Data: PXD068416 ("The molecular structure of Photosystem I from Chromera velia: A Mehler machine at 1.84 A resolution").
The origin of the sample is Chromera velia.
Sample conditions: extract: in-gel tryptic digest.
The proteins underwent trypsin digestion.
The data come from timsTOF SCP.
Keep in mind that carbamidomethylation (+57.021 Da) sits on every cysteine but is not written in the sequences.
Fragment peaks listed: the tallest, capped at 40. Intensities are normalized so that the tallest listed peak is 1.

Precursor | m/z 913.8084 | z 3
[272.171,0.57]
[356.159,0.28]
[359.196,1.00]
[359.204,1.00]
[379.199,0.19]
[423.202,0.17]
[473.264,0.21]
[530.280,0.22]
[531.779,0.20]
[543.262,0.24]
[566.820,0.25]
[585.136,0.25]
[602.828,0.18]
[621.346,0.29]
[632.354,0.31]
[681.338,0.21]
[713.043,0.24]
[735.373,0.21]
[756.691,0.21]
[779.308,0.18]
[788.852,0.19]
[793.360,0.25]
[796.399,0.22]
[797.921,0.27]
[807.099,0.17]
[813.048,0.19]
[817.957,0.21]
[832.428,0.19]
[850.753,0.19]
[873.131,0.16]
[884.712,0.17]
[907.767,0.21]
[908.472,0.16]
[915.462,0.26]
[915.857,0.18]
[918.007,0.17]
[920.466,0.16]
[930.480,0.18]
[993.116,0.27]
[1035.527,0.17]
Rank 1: THAPLGSINSVGGVATEINSVNYVSPR
How sure: 0.60
Alternatives: something else (0.40)
Neutral mass: 2738.403 Da
Identified fragments: 359.204 is y3, 272.171 is y2, 621.346 is y5, 796.399 is b17++, 530.280 is b11-H2O++, 681.338 is y12-NH3++, 735.373 is y6, 1035.527 is y9